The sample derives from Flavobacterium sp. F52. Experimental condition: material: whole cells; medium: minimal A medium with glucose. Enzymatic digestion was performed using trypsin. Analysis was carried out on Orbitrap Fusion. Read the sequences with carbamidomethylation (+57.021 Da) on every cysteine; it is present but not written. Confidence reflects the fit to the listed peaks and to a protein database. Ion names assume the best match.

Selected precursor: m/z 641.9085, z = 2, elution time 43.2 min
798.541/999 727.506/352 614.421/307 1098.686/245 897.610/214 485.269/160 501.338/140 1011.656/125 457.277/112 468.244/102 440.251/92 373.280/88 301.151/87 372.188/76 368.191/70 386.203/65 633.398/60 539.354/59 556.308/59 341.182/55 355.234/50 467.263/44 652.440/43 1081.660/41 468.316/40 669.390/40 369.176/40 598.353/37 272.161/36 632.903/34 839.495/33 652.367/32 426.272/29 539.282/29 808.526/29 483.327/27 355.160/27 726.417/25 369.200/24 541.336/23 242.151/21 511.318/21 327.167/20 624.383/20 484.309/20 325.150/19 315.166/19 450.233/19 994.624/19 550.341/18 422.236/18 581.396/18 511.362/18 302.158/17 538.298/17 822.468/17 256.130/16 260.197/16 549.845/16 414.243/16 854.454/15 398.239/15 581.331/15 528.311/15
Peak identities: 260.20 (y2), 373.28 (y3), 501.34 (y4), 614.42 (y5), 727.51 (y6), 798.54 (y7), 897.61 (y8), 1011.66 (y9), 1098.69 (y10), 549.85 (y10^2), 272.16 (b3), 386.20 (b4), 485.27 (b5), 556.31 (b6), 669.39 (b7), 483.33 (y4-18), 484.31 (y4-17), 994.62 (y9-17), 1081.66 (y10-17), 541.34 (y10-17^2), 368.19 (b4-18), 369.18 (b4-17), 467.26 (b5-18), 468.24 (b5-17), 538.30 (b6-18), 539.28 (b6-17), 652.37 (b7-17), 457.28 (a5), 528.31 (a6), 632.90 (precursor-18^2), 633.40 (precursor-17^2), 242.15 (int. LQ), 301.15 (int. SNV), 315.17 (int. LSN), 355.23 (int. ILQ), 372.19 (int. SNVA), 398.24 (int. NVAI), 426.27 (int. AILQ), 468.32 (int. ILQL)
Top candidate: ALSNVAILQLLK
Est. probability: 99%
Other contenders: none
Calculated mass: 1281.8020 Da | Mass error: +0.3 ppm | Bonds covered: 9 of 11 | Precursor neutral mass: 1281.802 Da | Residues whose order the peaks leave open: A1-L2, L11-K12